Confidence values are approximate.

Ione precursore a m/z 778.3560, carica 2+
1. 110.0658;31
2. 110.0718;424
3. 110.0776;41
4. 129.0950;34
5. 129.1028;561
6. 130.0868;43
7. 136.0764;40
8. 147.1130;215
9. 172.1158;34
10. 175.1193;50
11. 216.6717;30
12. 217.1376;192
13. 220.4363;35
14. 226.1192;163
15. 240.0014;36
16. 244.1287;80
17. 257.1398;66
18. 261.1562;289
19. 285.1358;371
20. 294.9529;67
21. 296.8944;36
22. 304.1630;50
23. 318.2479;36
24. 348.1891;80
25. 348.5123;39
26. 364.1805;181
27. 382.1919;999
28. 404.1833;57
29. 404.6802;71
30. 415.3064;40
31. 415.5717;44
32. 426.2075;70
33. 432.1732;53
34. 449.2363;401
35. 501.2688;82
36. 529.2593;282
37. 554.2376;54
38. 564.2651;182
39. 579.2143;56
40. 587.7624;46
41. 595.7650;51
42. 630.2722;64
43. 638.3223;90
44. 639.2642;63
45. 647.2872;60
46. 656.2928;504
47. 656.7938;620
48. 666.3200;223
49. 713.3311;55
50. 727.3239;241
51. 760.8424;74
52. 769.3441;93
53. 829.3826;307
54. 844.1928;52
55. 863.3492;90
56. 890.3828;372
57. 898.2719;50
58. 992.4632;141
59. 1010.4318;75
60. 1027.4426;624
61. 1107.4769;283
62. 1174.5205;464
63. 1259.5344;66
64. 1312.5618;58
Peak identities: b3 at 382.1919; y8 at 1027.4426; y10^2 isotope at 656.7938; y1-18 at 129.1028; y10^2 at 656.2928; y9 at 1174.5205; imm H at 110.0718; y4 at 449.2363; y7 at 890.3828; int HF at 285.1358; b6 at 829.3826; y2 at 261.1562; b8 at 1107.4769; b4 at 529.2593; y6 at 727.3239; b5 at 666.3200; y1 at 147.1130; a2 at 217.1376; y5 at 564.2651; b3-18 at 364.1805; p-18^2 at 769.3441; a5 at 638.3223; a4 at 501.2688; y2-17 at 244.1287; y3 at 348.1891; y8-17 at 1010.4318; int HF-28 at 257.1398; y10-18^2 at 647.2872; b8^2 at 554.2376; b9-18^2 at 595.7650; y9^2 at 587.7624; y1-17 at 130.0868; imm Y at 136.0764
Peptide call: MLHFHYYDTSNK [99%]
Modified residues: none
Theoretical neutral mass: 1554.6925 Da
Mass error: +3.1 ppm
Bonds covered: 10 of 11
Observed mass: 1554.697 Da

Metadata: The sample was prepared from Homo sapiens. The technique used to fragment the peptides was HCD.